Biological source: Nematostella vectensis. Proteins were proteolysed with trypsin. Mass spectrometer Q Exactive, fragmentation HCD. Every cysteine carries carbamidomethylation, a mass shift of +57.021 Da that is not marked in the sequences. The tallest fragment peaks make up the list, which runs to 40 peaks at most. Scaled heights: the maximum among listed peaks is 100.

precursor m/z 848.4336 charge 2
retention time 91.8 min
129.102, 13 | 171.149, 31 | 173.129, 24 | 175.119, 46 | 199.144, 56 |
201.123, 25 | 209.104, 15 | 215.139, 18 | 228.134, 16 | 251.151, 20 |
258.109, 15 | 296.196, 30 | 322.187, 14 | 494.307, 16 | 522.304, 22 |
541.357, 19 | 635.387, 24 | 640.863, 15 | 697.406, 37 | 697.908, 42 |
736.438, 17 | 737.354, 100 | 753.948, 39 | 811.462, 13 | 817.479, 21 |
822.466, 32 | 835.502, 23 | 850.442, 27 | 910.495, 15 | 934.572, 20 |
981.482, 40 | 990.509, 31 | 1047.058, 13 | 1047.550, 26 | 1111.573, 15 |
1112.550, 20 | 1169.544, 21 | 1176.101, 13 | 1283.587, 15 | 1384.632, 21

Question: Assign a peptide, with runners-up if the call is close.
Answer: VVITNGMMIPNYSTR
Posterior probability: 99%
Lower-ranked matches: none close

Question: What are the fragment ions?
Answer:
171.149  a2
175.119  y1
199.144  b2
737.354  y6
850.442  y7
981.482  y8
1169.544  y10
1283.587  y11
1384.632  y12

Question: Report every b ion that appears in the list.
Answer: b2.

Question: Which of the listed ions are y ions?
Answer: y1, y6, y7, y8, y10, y11 and y12.

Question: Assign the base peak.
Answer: At m/z 737.354 the ion is y6, which denotes the last 6 residues (PNYSTR), charge 1+.

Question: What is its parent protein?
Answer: Urocanate hydratase (NEMVEDRAFT_v1g239590, A7RNH9), residues 174 to 188.